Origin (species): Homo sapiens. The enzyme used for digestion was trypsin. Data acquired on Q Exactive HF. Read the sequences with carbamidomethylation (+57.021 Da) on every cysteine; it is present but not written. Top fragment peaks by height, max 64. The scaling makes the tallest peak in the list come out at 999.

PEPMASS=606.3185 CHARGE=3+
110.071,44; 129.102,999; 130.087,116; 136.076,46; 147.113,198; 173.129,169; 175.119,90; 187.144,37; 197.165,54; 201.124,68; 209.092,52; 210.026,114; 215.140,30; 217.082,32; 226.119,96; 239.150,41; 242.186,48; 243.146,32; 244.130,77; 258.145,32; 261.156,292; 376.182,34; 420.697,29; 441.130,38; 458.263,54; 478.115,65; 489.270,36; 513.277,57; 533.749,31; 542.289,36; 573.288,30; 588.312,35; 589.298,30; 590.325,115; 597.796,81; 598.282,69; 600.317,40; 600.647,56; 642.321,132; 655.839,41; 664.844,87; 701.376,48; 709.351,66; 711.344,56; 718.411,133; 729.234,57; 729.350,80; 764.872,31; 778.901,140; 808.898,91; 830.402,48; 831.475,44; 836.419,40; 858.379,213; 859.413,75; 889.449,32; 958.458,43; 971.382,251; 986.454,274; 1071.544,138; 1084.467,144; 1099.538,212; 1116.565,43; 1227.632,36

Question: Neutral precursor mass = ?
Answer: 1815.934 Da, obtained as 3 × (m/z − 1.00728).

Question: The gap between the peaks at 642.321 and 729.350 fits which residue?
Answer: Observed 87.029, residue mass 87.032, matched to serine (S).

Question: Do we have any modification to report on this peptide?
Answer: Yes, deamidation on N13.

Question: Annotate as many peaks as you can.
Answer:
* 129.102 = y(1)-H2O
* 130.087 = y(1)-NH3
* 147.113 = y(1)
* 187.144 = internal-TL-CO
* 215.140 = internal-TL
* 217.082 = internal-ES
* 239.150 = b(2)-NH3
* 242.186 = internal-IK
* 243.146 = y(2)-H2O
* 244.130 = y(2)-NH3
* 261.156 = y(2)
* 376.182 = y(3)
* 420.697 = b(7)-H2O^2+
* 458.263 = internal-KTLN(deam)
* 489.270 = y(4)
* 513.277 = b(4)
* 573.288 = y(5)-NH3
* 588.312 = y(10)^2+
* 600.317 = prec-H2O^3+
* 600.647 = prec-NH3^3+
* 642.321 = b(5)
* 655.839 = b(11)-H2O^2+
* 664.844 = b(11)^2+
* 701.376 = y(6)-NH3
* 711.344 = b(6)-H2O
* 718.411 = y(6)
* 729.350 = b(6)
* 778.901 = b(13)^2+
* 958.458 = a(8)
* 986.454 = b(8)
* 1071.544 = a(9)
* 1099.538 = b(9)
* 1227.632 = b(10)

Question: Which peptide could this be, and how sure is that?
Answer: VRQEESEQIKTLN(deam)NK [firm, 99%]

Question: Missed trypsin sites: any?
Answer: 2 in total, after R2 and K10.

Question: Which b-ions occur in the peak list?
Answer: b4, b5, b6, b8, b9, b10, b11 and b13.

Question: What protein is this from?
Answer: Keratin, type II cytoskeletal 7 (KRT7, P08729), residues 87 to 101.

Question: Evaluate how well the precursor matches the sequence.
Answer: Computed m/z 606.3182, giving +0.6 ppm error.